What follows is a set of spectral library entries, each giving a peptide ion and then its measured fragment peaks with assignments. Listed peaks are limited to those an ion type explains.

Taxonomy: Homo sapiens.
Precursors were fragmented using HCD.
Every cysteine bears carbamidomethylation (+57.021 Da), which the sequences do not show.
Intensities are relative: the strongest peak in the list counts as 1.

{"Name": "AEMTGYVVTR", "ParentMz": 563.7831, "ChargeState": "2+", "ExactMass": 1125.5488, "masses": [136.076, 173.092, 175.119, 201.087, 259.142, 320.161, 322.139, 332.127, 358.209, 375.236, 454.736, 474.304, 637.368, 694.390, 795.436, 908.466, 926.477, 1037.519], "heights": [0.21, 0.60, 0.20, 0.74, 0.06, 0.05, 0.03, 0.08, 0.03, 0.22, 0.07, 0.36, 0.26, 0.95, 1.00, 0.11, 0.79, 0.03], "label": ["Y immonium", "a(2)", "y(1)", "b(2)", "y(2)-NH3", "int. GYV", "int. TGY", "b(3)", "y(3)-NH3", "y(3)", "y(8)-H2O^2", "y(4)", "y(5)", "y(6)", "y(7)", "y(8)-H2O", "y(8)", "y(9)-H2O"]}
P(correct): 99%

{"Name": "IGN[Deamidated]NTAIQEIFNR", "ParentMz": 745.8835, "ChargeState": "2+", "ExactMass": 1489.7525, "masses": [101.071, 120.081, 143.118, 145.097, 155.081, 158.092, 171.113, 173.056, 173.092, 175.119, 198.087, 202.082, 216.097, 230.077, 242.149, 258.108, 269.125, 272.135, 287.099, 287.135, 289.162, 313.115, 313.187, 331.125, 371.193, 388.147, 400.181, 402.161, 414.233, 419.203, 436.230, 442.230, 483.223, 549.315, 554.255, 555.240, 660.349, 678.357, 788.401, 789.389, 806.416, 919.500, 990.535, 1091.583, 1205.627, 1303.624, 1320.664, 1360.646, 1377.678], "heights": [0.04, 0.23, 0.11, 0.03, 0.04, 0.06, 0.15, 0.07, 0.06, 0.50, 0.06, 0.14, 0.07, 0.20, 0.05, 0.10, 0.04, 0.13, 0.33, 0.05, 0.12, 0.13, 0.04, 0.07, 0.16, 0.06, 0.05, 0.06, 0.04, 0.11, 0.37, 0.05, 0.03, 0.32, 0.04, 0.05, 0.06, 0.38, 0.08, 0.17, 1.00, 0.88, 0.54, 0.45, 0.11, 0.04, 0.05, 0.05, 0.08], "label": ["Q immonium", "F immonium", "a(2)", "int. TA-CO", "int. TA-H2O", "y(1)-NH3", "b(2)", "int. GN[Deamidated]", "int. TA", "y(1)", "int. NT-H2O", "int. N[Deamidated]N-CO", "int. NT", "int. N[Deamidated]N", "int. IQ", "int. QE", "int. NTA-H2O", "y(2)-NH3", "int. GN[Deamidated]N", "int. NTA", "y(2)", "int. N[Deamidated]NT-H2O", "int. AIQ", "int. N[Deamidated]NT", "int. IQE", "int. GN[Deamidated]NT", "b(4)", "int. N[Deamidated]NTA", "int. TAIQ", "y(3)-NH3", "y(3)", "int. AIQE", "b(5)-H2O", "y(4)", "b(6)-H2O", "b(6)-NH3", "y(5)-H2O", "y(5)", "y(6)-H2O", "y(6)-NH3", "y(6)", "y(7)", "y(8)", "y(9)", "y(10)", "y(11)-NH3", "y(11)", "y(12)-NH3", "y(12)"]}
P(correct): 95%